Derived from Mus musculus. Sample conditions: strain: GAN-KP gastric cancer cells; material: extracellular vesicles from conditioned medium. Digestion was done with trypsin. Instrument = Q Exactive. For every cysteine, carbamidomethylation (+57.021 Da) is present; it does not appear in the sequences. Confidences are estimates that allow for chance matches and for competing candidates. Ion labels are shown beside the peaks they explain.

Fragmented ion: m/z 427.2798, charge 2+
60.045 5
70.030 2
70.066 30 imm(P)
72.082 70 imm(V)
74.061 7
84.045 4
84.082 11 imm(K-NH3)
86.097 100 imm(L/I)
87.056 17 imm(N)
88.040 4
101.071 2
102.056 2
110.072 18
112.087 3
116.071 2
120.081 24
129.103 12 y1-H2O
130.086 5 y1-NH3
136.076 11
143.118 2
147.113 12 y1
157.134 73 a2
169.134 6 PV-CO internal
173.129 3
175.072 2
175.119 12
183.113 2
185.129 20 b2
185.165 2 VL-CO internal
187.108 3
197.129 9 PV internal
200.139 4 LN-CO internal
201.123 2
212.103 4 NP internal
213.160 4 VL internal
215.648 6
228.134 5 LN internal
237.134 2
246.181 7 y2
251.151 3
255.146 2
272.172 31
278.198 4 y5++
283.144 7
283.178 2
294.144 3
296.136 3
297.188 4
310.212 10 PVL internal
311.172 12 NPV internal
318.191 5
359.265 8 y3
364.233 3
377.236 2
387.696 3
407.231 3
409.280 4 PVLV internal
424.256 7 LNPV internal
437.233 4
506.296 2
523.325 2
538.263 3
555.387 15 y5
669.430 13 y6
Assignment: ALNPVLVK (0.99)
Mods: none
Chemical formula: C40H72N10O10
Precursor error: +2.1 ppm
Share of listed intensity explained: 70%
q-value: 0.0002
Protein: Sulfate transporter (Slc26a2, Q62273)
Position in protein: 603-610
Species: Mus musculus
Measured neutral mass: 852.545 Da
Stretches of unproven order: A1-L2, P4-V5